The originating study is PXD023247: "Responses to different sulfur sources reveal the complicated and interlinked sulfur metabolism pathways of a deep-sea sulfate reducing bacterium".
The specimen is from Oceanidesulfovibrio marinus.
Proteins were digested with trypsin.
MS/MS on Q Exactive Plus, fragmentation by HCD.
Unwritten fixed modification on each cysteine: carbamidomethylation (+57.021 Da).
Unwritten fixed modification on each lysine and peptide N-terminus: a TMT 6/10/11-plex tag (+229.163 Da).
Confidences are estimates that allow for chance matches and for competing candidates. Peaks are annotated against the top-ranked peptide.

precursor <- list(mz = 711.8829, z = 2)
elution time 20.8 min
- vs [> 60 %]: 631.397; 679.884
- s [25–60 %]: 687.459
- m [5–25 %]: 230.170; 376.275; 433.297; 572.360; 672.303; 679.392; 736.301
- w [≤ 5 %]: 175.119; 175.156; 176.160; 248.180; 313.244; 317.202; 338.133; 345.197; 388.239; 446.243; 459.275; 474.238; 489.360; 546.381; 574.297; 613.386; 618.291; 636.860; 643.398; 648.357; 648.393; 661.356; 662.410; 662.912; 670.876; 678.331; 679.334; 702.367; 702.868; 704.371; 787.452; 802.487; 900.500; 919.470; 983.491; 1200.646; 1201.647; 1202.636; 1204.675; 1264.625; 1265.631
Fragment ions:
376.275: y1 +K
489.360: y2 +L
687.459: y4 +PT
802.487: y5 +D
345.197: b1 +D
474.238: b2 +E
736.301: b4 +M[Oxidation]D
672.303: b4-CH4SO
983.491: b7-CH4SO
317.202: a1
446.243: a2
679.884: parent-CH4SO++
702.868: parent-H2O++
230.170: cleaved tag
Rank 1: DEM[Oxidation]DPTLK (confidence 99%)
Chemical formula: C55[13C]8H105N11[15N]2O21S
Error: +2.4 ppm
Bonds covered: 6 of 7
Protein match: succinate dehydrogenase (DQK91_21635, A0A6P1ZE78)
Taxon: Oceanidesulfovibrio marinus
Observed mass: 1421.751 Da
Looks chimeric with: SAALAQEM[Oxidation]K/2 at m/z 711.90, with b2 388.239, b3 459.275, b4 572.360, b5 643.398, b7 900.500